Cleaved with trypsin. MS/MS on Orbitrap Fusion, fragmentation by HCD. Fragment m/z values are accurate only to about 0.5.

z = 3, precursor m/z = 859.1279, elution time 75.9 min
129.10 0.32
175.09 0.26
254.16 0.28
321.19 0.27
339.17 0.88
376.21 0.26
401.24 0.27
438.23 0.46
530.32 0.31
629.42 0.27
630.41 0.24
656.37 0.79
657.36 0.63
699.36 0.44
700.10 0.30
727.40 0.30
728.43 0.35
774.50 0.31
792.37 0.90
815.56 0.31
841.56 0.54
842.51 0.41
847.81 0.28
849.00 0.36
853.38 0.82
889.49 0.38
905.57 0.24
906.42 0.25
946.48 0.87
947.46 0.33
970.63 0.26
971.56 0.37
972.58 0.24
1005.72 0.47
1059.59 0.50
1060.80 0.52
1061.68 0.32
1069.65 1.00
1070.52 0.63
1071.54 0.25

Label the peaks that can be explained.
[(175.09, "y1"), (321.19, "b3-H2O"), (339.17, "b3"), (438.23, "b4"), (530.32, "y9^2"), (629.42, "b12-H2O^2"), (699.36, "y12^2"), (792.37, "y6"), (815.56, "b15^2"), (849.00, "y15^2"), (853.38, "precursor-H2O^3"), (889.49, "y7"), (905.57, "y16^2"), (946.48, "y8"), (947.46, "y8+i"), (1005.72, "y18^2"), (1059.59, "y9"), (1069.65, "y19^2")]

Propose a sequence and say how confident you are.
SNHVQTVIGIEPLKLGPSQIEC[Carbamidomethyl]R [almost certain, 99%]

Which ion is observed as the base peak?
m/z 1069.65 corresponds to y19^2, i.e. the last 19 residues (QTVIGIEPLKLGPSQIECR), charge 2+.

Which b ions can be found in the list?
b3, b4 and b15.